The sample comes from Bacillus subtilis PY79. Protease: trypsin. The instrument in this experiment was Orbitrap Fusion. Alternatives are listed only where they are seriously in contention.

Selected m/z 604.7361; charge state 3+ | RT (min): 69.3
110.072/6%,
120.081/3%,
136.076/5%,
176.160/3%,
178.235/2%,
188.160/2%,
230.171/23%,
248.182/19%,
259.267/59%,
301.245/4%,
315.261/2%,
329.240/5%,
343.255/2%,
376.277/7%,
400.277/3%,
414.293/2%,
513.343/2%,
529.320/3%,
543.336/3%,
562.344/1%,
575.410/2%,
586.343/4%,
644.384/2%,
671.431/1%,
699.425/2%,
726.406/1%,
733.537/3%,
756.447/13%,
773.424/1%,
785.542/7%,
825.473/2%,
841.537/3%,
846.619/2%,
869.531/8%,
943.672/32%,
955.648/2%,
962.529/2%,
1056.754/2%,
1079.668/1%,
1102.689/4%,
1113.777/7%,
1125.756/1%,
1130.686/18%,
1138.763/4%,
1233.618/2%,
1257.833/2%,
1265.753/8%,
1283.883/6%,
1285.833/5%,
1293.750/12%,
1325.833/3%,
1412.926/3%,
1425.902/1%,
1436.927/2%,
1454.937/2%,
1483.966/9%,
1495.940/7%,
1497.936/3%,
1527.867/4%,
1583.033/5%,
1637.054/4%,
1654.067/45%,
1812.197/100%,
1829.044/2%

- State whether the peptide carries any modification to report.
  Yes. Modification(s): a TMT 6/10/11-plex tag on the N-terminus, a TMT 6/10/11-plex tag on K10 and a TMT 6/10/11-plex tag on K11.

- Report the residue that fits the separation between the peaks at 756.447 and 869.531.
  The two peaks differ by 113.084; this matches leucine or isoleucine (L/I), residue mass 113.084.

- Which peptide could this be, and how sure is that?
  [TMT6plex]-VAEGLGLPIK[TMT6plex]K[TMT6plex]
Confidence: 99%
Other contenders: none close

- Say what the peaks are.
  intact tag	230.171
a1+	301.245
b1+	329.240
y1+	376.277
b2+	400.277
b3+	529.320
b4+	586.343
a5+	671.431
b5+	699.425
y2+	733.537
b6+	756.447
a7+	841.537
y3+	846.619
b7+	869.531
y4+	943.672
y5+	1056.754
b9+	1079.668
y6+	1113.777
y8+	1283.883
y9+	1412.926
b10+	1436.927
y10+	1483.966
prec+	1812.197